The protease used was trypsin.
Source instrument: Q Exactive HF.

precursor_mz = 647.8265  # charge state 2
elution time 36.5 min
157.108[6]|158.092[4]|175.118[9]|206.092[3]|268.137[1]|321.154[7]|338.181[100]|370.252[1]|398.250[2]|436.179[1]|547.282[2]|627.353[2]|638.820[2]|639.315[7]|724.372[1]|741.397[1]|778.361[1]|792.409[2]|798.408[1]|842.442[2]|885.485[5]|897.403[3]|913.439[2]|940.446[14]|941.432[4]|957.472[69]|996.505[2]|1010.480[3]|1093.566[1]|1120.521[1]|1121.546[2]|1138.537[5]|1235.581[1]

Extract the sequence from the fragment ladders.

The neutral mass of the precursor (m/z 647.8265, 2+) is 1293.638 Da.

y ions, from the C-terminus, starting at water plus a proton (19.018):
y1 175.118: +156.100 = R
y2 338.181: +163.063 = Y
y? 897.403: +559.222 = a gap of unknown composition
y? 1010.480: +113.077 = L/I
y? 1138.537: +128.057 = Q
Last y -> MH+ (whole peptide): 156.11 = R

b series, read from the N-terminus, beginning at a proton (1.007):
b? 398.250: +397.243 = a gap of unknown composition
b? 627.353: +229.103 = a gap, perhaps Q + T
b? 741.397: +114.044 = N
b? 842.442: +101.045 = T
b? 957.472: +115.030 = D
b? 1120.521: +163.049 = Y
Last b ion to MH+ minus water: 156.11 = R

The steps fix RQL<gap 229.103>NTDYR, where a mass stands for residues that they leave open. Any L could be I.

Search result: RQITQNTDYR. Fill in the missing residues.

- TQ: calculated 229.106, observed 229.103
Peptide mass: 1293.643 Da (calculated).

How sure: confident
Peak labels: y1 at 175.118, y2 at 338.181, y7 at 897.403, y8 at 1010.480, y9 at 1138.537, b3 at 398.250, b5 at 627.353, b6 at 741.397, b7 at 842.442, b8 at 957.472, b9 at 1120.521, y1-H2O at 157.108, y1-NH3 at 158.092, y2-NH3 at 321.154, y3-NH3 at 436.179, b2-NH3 at 268.137, b6-NH3 at 724.372, b8-NH3 at 940.446, a3 at 370.252, p-H2O²⁺ at 638.820, p-NH3²⁺ at 639.315